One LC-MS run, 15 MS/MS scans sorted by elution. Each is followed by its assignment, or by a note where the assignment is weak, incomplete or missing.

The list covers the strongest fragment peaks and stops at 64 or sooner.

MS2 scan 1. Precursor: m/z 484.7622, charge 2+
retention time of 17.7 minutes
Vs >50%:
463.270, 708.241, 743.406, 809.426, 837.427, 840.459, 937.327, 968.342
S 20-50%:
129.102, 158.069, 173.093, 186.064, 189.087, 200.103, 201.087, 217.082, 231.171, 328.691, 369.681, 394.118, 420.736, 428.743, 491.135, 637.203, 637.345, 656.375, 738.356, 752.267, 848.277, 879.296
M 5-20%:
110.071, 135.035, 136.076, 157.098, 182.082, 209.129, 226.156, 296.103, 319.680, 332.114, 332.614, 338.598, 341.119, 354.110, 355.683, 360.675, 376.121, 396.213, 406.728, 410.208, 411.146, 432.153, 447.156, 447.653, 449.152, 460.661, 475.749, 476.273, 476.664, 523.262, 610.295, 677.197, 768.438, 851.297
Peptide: AEKGHSQVL (prob. 0.95)
Peak labels: 110.071 (imm H), 173.093 (a2), 201.087 (b2), 231.171 (y2), 360.675 (b7-18^2+), 369.681 (b7^2+), 410.208 (b8-18^2+), 523.262 (b5), 610.295 (b6), 738.356 (b7), 768.438 (y7), 809.426 (a8), 837.427 (b8)

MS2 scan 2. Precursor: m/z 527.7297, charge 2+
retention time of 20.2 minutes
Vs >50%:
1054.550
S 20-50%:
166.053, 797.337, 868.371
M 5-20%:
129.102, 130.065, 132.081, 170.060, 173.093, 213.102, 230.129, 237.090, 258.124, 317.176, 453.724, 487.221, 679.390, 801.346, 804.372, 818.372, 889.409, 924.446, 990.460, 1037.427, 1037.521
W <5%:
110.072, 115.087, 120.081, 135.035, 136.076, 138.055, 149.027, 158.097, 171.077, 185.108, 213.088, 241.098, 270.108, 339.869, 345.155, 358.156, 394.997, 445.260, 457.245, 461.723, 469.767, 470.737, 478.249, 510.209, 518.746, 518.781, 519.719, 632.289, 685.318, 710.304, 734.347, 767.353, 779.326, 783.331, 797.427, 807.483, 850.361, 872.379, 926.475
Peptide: WASKDTEAM(+15.99) (prob. 0.99)
Peak labels: 166.053 (y1), 173.093 (y2-64), 230.129 (a2), 237.090 (y2), 258.124 (b2), 345.155 (b3), 710.304 (y6), 779.326 (y7-18), 797.337 (y7), 801.346 (b7-17), 804.372 (y8-64), 818.372 (b7), 850.361 (y8-18), 868.371 (y8), 872.379 (b8-17), 889.409 (b8)

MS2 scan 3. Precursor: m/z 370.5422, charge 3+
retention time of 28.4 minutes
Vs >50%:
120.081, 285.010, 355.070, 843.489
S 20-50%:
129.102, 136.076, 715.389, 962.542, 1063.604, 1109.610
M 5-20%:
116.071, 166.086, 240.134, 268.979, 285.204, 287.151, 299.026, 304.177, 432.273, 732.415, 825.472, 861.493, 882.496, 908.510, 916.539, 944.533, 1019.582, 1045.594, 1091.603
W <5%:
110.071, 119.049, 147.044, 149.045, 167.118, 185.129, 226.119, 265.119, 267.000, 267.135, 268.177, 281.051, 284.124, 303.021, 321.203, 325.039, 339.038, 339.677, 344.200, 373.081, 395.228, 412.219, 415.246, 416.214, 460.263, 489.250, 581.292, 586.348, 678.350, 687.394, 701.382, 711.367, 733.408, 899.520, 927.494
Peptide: FRKPGEKTF (prob. 0.99)
Peak labels: 120.081 (imm F), 166.086 (y1), 267.135 (y2), 284.124 (internal PGE), 287.151 (b2-17), 304.177 (b2), 339.677 (y6^2+), 395.228 (y3), 412.219 (internal KPGE), 415.246 (b3-17), 416.214 (internal GEKT), 432.273 (b3), 581.292 (y5), 586.348 (b5), 678.350 (y6), 687.394 (a6), 715.389 (b6), 825.472 (b7-18), 843.489 (b7), 916.539 (a8), 944.533 (b8), 962.542 (y8), 1109.610 (precursor)

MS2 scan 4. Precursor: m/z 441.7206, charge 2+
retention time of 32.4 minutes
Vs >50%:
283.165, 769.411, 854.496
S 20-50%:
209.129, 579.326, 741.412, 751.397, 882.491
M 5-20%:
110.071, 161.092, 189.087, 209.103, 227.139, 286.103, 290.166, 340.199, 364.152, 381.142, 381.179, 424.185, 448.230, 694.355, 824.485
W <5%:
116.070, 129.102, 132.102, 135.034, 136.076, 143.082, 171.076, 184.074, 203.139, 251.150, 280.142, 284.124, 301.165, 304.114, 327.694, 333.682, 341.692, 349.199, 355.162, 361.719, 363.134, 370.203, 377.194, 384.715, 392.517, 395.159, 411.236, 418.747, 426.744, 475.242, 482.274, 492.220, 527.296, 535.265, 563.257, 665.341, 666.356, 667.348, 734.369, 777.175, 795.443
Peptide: TSDPAAHAL (prob. 0.99)
Peak labels: 110.071 (imm H), 132.102 (y1), 161.092 (a2), 171.076 (b2-18), 189.087 (b2), 203.139 (y2), 286.103 (b3-18), 290.166 (y6^2+), 304.114 (b3), 340.199 (y3), 411.236 (y4), 482.274 (y5), 579.326 (y6), 694.355 (y7)

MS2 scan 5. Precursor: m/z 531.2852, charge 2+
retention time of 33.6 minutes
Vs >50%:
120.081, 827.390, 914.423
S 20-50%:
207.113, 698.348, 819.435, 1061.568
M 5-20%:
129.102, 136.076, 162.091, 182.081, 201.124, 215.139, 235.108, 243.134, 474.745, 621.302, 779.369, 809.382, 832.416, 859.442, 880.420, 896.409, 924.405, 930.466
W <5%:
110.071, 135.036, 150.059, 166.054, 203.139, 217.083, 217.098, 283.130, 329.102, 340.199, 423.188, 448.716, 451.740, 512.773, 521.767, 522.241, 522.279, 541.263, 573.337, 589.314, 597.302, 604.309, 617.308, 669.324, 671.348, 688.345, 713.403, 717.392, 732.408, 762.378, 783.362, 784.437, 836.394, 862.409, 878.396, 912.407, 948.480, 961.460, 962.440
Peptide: LESKTYHAL (prob. 0.99)
Peak labels: 110.071 (imm H), 136.076 (imm Y), 203.139 (y2), 215.139 (a2), 243.134 (b2), 340.199 (y3), 474.745 (y8^2+), 522.279 (precursor-18^2+), 604.309 (y5), 732.408 (y6), 819.435 (y7), 859.442 (b7), 930.466 (b8), 948.480 (y8), 1061.568 (precursor)

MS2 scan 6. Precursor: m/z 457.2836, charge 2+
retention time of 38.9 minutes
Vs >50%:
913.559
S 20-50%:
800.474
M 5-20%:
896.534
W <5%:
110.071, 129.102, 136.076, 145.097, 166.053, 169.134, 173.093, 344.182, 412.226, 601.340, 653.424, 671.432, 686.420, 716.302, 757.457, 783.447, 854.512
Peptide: RALVGREL (prob. 0.90)
Peak labels: 653.424 (b6), 686.420 (y6), 757.457 (y7), 913.559 (precursor)

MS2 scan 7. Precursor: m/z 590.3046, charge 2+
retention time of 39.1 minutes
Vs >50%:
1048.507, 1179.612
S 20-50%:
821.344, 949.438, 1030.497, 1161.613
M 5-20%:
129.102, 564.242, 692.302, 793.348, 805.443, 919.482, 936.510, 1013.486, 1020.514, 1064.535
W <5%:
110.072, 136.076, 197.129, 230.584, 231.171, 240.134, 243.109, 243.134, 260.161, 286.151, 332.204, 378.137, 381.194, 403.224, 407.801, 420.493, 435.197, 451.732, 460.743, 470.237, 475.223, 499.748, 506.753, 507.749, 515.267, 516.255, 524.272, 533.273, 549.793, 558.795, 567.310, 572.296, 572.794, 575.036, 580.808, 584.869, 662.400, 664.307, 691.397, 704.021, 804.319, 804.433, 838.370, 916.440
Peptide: RDYEQEKVL (prob. 0.99)
Peak labels: 136.076 (imm Y), 231.171 (y2), 435.197 (b3), 475.223 (b7^2+), 564.242 (b4), 664.307 (a5), 692.302 (b5), 793.348 (a6), 804.319 (b6-17), 821.344 (b6), 949.438 (b7), 1020.514 (a8), 1030.497 (b8-18), 1048.507 (b8)

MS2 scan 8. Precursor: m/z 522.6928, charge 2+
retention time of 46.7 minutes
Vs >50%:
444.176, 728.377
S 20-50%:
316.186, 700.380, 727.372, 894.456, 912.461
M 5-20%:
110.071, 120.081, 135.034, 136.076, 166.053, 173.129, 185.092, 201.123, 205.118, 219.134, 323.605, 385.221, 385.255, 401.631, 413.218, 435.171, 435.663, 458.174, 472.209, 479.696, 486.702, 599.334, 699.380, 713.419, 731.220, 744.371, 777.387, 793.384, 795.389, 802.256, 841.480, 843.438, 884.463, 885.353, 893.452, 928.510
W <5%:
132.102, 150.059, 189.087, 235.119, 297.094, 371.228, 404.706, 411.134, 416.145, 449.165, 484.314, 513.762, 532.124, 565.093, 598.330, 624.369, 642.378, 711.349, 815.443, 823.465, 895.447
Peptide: GEFDNAGGMM(+15.99) (prob. 0.60) / GEFDNAGGM(+15.99)M (prob. 0.30)
Peak labels for the first candidate: 120.081 (imm F), 166.053 (y1), 297.094 (y2), 411.134 (y4), 449.165 (b4)
Likely also present: VERVNEPSI (2+), giving 132.102 (y1), 219.134 (y2), 316.186 (y3), 385.221 (b3), 598.330 (b5), 727.372 (b6)

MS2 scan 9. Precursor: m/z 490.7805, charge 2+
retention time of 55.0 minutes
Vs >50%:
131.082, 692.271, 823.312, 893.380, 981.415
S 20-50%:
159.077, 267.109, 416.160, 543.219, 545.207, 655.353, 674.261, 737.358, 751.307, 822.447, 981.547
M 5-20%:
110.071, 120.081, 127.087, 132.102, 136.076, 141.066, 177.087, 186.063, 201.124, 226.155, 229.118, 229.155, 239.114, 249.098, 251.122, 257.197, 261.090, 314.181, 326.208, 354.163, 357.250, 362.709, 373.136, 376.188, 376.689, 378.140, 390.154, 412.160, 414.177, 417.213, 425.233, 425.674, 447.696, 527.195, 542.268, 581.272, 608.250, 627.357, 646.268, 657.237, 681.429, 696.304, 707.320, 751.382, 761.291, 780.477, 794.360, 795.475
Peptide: AEARNLPPL (prob. 0.85) / REQQLPPL (prob. 0.05)
Peak labels for the first candidate: 132.102 (y1), 229.155 (y2), 326.208 (y3), 425.233 (b8^2+), 542.268 (b5), 627.357 (a6), 655.353 (b6), 780.477 (y7)
Likely also present: SAMFEHEM (2+), giving 159.077 (b2), 416.160 (y3), 545.207 (y4), 692.271 (y5), 823.312 (y6)

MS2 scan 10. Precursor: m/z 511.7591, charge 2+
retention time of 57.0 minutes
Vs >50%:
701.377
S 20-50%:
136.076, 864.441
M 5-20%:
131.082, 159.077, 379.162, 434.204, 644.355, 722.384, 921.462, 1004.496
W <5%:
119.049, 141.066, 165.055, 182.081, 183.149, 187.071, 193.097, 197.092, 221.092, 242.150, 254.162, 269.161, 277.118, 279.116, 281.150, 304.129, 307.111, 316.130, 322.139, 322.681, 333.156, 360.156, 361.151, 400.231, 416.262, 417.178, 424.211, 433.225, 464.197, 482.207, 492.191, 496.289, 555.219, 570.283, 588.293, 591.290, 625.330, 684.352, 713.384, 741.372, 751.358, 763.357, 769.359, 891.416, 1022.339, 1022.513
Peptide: TGYGMPRQI (prob. 0.99)
Peak labels: 131.082 (a2), 136.076 (imm Y), 141.066 (b2-18), 159.077 (b2), 193.097 (internal GY-28), 221.092 (internal GY), 242.150 (y2-18), 254.162 (internal PR), 304.129 (b3-18), 322.139 (b3), 322.681 (y5^2+), 361.151 (b4-18), 379.162 (b4), 416.262 (y3), 424.211 (y7-17^2+), 492.191 (b5-18), 496.289 (y4-17), 644.355 (y5), 684.352 (y6-17), 701.377 (y6), 763.357 (b7), 864.441 (y7), 891.416 (b8), 921.462 (y8), 1022.513 (precursor)

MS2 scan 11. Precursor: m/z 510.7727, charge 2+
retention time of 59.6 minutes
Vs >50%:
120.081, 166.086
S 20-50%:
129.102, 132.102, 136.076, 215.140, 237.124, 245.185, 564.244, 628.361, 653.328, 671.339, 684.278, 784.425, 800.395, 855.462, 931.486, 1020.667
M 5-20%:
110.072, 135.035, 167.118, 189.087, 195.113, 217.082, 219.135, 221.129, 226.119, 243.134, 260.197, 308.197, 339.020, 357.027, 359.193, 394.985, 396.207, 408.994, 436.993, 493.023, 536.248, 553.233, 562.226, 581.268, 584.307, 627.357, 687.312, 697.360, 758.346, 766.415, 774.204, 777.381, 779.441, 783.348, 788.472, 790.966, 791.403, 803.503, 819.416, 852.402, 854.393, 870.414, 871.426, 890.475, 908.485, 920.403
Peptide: KETPQSLAF (prob. 0.99)
Peak labels: 120.081 (imm F), 166.086 (y1), 237.124 (y2), 359.193 (b3), 584.307 (b5), 653.328 (b6-18), 671.339 (b6), 766.415 (b7-18), 784.425 (b7), 855.462 (b8)
Likely also present: IESNHPIVL (2+), giving 132.102 (y1), 243.134 (b2), 581.268 (b5), 779.441 (y7), 791.403 (b7), 890.475 (b8), 908.485 (y8)

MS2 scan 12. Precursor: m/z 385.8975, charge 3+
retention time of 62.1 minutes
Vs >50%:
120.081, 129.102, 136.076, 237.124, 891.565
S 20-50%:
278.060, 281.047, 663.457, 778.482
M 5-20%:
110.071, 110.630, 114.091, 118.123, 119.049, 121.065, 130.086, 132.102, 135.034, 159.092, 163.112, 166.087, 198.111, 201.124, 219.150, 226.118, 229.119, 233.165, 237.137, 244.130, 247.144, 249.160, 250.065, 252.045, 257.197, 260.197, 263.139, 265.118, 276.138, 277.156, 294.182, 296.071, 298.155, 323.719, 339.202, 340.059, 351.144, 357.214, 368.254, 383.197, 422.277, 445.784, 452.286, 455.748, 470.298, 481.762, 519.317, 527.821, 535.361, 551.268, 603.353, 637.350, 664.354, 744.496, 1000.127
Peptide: TYLDKIKKF (prob. 0.99)
Peak labels: 120.081 (imm F), 136.076 (imm Y), 166.087 (y1), 201.124 (internal LD-28), 229.119 (internal LD), 237.124 (a2), 244.130 (internal DK), 257.197 (internal KK), 265.118 (b2), 277.156 (y2-17), 294.182 (y2), 323.719 (y5-17^2+), 357.214 (internal LDK), 422.277 (y3), 470.298 (internal LDKI), 527.821 (y8^2+), 535.361 (y4), 663.457 (y5), 778.482 (y6), 891.565 (y7)

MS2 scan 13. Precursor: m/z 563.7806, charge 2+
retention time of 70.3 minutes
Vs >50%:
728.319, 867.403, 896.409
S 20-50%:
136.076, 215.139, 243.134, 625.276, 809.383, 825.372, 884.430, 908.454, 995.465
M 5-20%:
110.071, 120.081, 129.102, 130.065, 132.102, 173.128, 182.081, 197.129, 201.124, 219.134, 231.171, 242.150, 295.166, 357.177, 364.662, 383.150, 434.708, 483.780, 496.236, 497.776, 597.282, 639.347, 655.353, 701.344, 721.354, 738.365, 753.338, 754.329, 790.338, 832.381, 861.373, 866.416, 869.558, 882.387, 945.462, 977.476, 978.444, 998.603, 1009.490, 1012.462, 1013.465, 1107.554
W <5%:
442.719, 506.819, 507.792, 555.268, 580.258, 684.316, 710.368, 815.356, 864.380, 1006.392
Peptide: LENMHIEQL (prob. 0.99)
Peak labels: 110.071 (imm H), 132.102 (y1), 215.139 (a2), 242.150 (y2-18), 243.134 (b2), 357.177 (b3), 383.150 (internal NMH), 442.719 (y7^2+), 496.236 (internal NMHI), 555.268 (precursor-17^2+), 597.282 (a5), 625.276 (b5), 639.347 (y5), 710.368 (a6), 738.365 (b6), 866.416 (y7-18), 867.403 (b7), 884.430 (y7), 978.444 (b8-17), 995.465 (b8), 1013.465 (y8)

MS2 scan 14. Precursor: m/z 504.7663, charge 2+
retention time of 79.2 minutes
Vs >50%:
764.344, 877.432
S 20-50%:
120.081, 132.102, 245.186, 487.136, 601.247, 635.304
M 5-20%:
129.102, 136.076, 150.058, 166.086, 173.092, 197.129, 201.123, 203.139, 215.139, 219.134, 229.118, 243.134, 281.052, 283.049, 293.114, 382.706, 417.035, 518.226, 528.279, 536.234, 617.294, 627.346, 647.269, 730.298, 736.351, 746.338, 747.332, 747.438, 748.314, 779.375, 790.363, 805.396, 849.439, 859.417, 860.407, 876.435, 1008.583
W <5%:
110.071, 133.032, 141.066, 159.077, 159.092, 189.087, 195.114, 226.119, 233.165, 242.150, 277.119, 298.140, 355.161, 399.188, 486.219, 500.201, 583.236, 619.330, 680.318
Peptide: KDYEVELL (prob. 0.99)
Peak labels: 132.102 (y1), 136.076 (imm Y), 201.123 (internal EV-28), 215.139 (internal EL-28), 226.119 (b2-18), 229.118 (internal EV), 243.134 (internal EL), 245.186 (y2), 293.114 (internal YE), 518.226 (b4-18), 536.234 (b4), 617.294 (b5-18), 635.304 (b5), 736.351 (a6), 746.338 (b6-18), 764.344 (b6), 849.439 (a7), 859.417 (b7-18), 860.407 (b7-17), 877.432 (b7)

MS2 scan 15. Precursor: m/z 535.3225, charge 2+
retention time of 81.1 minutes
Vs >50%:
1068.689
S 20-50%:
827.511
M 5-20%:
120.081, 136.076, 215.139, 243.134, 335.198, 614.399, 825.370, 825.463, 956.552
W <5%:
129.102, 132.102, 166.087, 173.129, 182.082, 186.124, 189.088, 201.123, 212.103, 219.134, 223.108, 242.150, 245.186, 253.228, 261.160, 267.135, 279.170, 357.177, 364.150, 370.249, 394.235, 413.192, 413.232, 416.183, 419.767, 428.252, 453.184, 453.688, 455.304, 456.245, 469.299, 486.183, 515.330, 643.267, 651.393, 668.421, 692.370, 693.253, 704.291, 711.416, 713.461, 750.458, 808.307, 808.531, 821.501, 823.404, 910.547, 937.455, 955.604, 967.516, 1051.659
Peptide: IENVVRNIL (prob. 0.99)
Peak labels: 132.102 (y1), 215.139 (a2), 243.134 (b2), 245.186 (y2), 357.177 (b3), 413.232 (b7^2+), 428.252 (a4), 456.245 (b4), 515.330 (y4), 614.399 (y5), 711.416 (b6), 713.461 (y6), 825.463 (b7), 827.511 (y7), 956.552 (y8)

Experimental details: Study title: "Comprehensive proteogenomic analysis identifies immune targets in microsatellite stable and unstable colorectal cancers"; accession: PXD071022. The sample comes from Homo sapiens. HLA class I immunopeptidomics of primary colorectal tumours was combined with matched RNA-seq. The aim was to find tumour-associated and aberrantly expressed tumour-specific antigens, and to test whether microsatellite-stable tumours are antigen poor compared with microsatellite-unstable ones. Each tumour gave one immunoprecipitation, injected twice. Experimental condition: material: primary tumor tissue (large intestine); clinical group: colorectal adenocarcinoma; extract: HLA class I peptides (W6/32 immunoprecipitation). Measurement was carried out with no protease digestion. Acquired on Orbitrap Ascend.